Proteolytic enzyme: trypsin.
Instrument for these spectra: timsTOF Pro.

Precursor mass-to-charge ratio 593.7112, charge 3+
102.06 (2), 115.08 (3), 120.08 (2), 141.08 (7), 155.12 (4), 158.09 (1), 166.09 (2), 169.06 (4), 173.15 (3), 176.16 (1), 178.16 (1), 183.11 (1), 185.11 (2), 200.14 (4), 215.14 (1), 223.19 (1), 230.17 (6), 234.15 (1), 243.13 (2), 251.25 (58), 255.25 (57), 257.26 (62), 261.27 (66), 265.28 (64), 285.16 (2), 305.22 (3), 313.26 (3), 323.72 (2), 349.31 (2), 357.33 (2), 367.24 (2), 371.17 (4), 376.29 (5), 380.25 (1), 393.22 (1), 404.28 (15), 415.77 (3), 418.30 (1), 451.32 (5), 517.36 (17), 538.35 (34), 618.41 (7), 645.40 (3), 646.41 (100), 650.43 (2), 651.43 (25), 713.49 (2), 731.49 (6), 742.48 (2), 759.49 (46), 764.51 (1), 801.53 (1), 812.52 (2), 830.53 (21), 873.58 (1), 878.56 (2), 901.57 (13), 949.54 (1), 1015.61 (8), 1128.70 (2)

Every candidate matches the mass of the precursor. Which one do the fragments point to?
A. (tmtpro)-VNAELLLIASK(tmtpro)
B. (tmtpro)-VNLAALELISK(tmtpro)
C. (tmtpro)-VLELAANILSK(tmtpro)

Select C ((tmtpro)-VLELAANILSK(tmtpro)).

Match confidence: 99%
Annotation:
  451.32 y1
  538.35 y2
  651.43 y3
  764.51 y4
  878.56 y5
  404.28 b1
  517.36 b2
  646.41 b3
  759.49 b4
  830.53 b5
  901.57 b6
  1015.61 b7
  1128.70 b8
  812.52 b5-H2O
  376.29 a1
  618.41 a3
  731.49 a4
  873.58 a6
  215.14 LE-CO internal
  243.13 LE internal
  305.22 intact tag